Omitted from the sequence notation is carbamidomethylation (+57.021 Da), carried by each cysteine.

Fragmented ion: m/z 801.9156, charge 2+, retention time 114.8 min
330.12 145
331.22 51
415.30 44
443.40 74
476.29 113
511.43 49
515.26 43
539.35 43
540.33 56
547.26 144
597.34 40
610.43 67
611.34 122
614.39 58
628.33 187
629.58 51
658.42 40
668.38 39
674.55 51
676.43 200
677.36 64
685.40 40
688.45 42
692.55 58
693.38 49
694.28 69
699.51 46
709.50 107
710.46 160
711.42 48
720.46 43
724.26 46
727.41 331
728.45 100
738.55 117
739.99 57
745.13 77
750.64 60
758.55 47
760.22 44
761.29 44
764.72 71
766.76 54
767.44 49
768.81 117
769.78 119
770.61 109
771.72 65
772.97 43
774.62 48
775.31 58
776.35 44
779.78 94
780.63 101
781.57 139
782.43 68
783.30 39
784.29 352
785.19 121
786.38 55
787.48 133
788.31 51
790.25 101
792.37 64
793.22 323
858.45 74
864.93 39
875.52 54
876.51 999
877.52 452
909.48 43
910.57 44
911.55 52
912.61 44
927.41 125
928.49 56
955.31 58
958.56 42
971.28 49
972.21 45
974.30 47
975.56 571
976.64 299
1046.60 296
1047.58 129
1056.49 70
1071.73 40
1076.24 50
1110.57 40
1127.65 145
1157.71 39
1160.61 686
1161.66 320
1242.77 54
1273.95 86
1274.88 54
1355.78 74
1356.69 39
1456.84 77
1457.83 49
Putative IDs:
1) TDLINAVAEQ[Deamidated]ADLTK - 99%
PTMs: deamidation on Q10
Molecular formula: C68H115N17O27
Theoretical neutral mass: 1601.8148 Da
Error: +1.1 ppm
Share of listed intensity explained: 65%
Bonds covered: 10 of 14
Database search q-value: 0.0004
Neutral mass: 1601.817 Da
Order taken from the database: T1-L3, A8-E9, D12-L13
Peak labels:
b3+ 330.12
a4+ 415.30
b4+ 443.40
y4+ 476.29
b5-H2O+ 539.35
b5-NH3+ 540.33
y5+ 547.26
b6-H2O+ 610.43
b6-NH3+ 611.34
b6+ 628.33
y6-H2O+ 658.42
y6+ 676.43
y6+ M+1 677.36
b7-H2O+ 709.50
b7-NH3+ 710.46
b7-NH3+ M+1 711.42
b7+ 727.41
b7+ M+1 728.45
y7-H2O+ 787.48
prec-H2O++ 793.22
y8-H2O+ 858.45
y8+ 876.51
y8+ M+1 877.52
b9-H2O+ 909.48
b9-NH3+ 910.57
b9+ 927.41
b9+ M+1 928.49
y9-NH3+ 958.56
y9+ 975.56
y9+ M+1 976.64
y10+ 1046.60
y10+ M+1 1047.58
b10+ 1056.49
b11-NH3+ 1110.57
b11+ 1127.65
y11+ 1160.61
y11+ M+1 1161.66
b13+ 1355.78
b13+ M+1 1356.69
b14+ 1456.84
b14+ M+1 1457.83

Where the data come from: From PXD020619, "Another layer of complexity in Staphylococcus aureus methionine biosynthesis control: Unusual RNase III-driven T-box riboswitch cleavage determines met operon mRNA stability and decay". Organism: Staphylococcus aureus subsp. aureus str. Newman. Sample conditions: strain: Newman; material: cells; medium: chemically defined medium without methionine; treatment: methionine addition after methionine deprivation; dose: 10 mM methionine; time: 60 min after methionine addition; method: Orbitrap Elite, label-free. Digested with trypsin. Method used for fragmentation: CID. Fragment masses are of low resolution, good to about 0.5 m/z.